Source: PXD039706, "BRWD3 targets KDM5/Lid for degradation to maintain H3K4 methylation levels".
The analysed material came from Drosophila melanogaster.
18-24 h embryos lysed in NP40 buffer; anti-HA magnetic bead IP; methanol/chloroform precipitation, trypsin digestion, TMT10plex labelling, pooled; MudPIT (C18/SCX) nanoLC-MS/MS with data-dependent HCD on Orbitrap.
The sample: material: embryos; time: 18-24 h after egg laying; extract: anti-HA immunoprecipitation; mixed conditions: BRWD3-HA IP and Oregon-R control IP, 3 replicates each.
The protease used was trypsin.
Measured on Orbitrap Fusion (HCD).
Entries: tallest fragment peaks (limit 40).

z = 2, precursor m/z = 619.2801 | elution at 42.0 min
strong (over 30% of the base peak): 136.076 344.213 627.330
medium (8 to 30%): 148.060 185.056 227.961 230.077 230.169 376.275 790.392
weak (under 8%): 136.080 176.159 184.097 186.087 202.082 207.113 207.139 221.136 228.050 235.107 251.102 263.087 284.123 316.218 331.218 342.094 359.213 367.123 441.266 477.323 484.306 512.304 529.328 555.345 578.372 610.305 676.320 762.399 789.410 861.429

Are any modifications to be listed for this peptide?
Yes, modified as follows: a TMT 6/10/11-plex tag on the N-terminus.

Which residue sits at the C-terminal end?
Residue: glutamate (E).

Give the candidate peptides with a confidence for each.
[+229.1629]-NPADYANDE, firm

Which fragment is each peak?
Imm-Y = 136.076, y1 = 148.060, AN internal = 186.087, ND-CO internal = 202.082, YA-CO internal = 207.113, ND internal = 230.077, tag ion = 230.169, YA internal = 235.107, y2 = 263.087, PAD internal = 284.123, a1 = 316.218, b1 = 344.213, b2 = 441.266, a3 = 484.306, b3 = 512.304, b4-NH3 = 610.305, b4 = 627.330, a5 = 762.399, b5 = 790.392, b6 = 861.429

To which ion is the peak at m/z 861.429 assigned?
Peak m/z 861.429 -> b6: the first 6 residues (NPADYA), charge 1+.

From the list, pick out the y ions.
y1 and y2.